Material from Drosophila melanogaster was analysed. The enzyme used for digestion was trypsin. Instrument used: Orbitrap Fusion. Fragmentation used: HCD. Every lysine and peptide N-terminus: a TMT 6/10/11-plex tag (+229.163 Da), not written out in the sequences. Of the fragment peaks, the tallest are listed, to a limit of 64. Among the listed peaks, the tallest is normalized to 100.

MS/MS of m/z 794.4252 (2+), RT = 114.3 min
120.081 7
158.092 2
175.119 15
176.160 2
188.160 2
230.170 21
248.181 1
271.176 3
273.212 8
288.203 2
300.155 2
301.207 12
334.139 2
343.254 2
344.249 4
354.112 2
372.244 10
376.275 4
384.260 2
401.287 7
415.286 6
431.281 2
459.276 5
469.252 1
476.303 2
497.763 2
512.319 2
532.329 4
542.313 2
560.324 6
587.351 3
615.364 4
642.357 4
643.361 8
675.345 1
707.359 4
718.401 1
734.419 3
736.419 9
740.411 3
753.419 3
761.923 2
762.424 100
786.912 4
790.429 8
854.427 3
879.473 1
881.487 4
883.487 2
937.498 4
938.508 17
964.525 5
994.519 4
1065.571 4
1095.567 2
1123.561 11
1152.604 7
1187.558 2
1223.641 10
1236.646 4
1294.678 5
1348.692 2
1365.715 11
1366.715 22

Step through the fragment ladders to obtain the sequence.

At charge 2+, a precursor m/z of 794.4252 gives a neutral mass of 1586.836 Da.

y series from the C-terminal end, starting value H2O + H+ (19.018):
y1 175.119: +156.101 = R
y2 288.203: +113.084 = L/I
y3 401.287: +113.084 = L/I
y ion 587.351: +186.064 = maybe W, or A + D, or E + G; order not shown
y ion 734.419: +147.068 = F
y ion 881.487: +147.068 = F
Last y ion to MH+: 706.36 = unidentified residues

b fragments, read from the N-terminus, starting with one proton (1.007):
b1 301.207: +300.200 = A with the terminal +229.16
b2 372.244: +71.037 = A
b3 459.276: +87.032 = S
b4 560.324: +101.048 = T
b5 707.359: +147.035 = M(+15.99)
b6 854.427: +147.068 = F
b ion 1187.558: +333.131 = maybe F + W, or M(+15.99) + W; order not shown
The whole peptide (MH+ - H2O) lies 382.27 above the last b ion, matching unidentified residues

These singly charged ions give only part of the sequence: AASTM[Oxidation]FF<186.064>LLR. L stands for leucine or isoleucine, which have the same mass.

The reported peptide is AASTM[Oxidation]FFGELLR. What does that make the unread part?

Gap 186.064 -> GE (186.064)
The whole peptide comes to 1586.833 Da, against 1586.836 measured.

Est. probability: 0.99
Marked peaks:
immonium F	120.08
y_1-NH3	158.09
y_1	175.12
tag ion	230.17
y_2-NH3	271.18
a_1	273.21
y_2	288.20
internal GEL	300.16
b_1	301.21
internal FGE	334.14
a_2	344.25
b_2	372.24
y_3-NH3	384.26
y_3	401.29
a_3	431.28
b_3	459.28
y_4-H2O	512.32
a_4	532.33
b_4-H2O	542.31
b_4	560.32
y_5	587.35
b_5-CH4SO	643.36
b_5	707.36
y_6	734.42
parent-CH4SO(2+)	762.42
b_6-CH4SO	790.43
b_6	854.43
y_7	881.49
b_7-CH4SO	937.50
y_8-CH4SO	964.53
b_8-CH4SO	994.52
y_9-CH4SO	1065.57
b_9-CH4SO	1123.56
y_10-CH4SO	1152.60
b_9	1187.56
y_11-CH4SO	1223.64
b_10-CH4SO	1236.65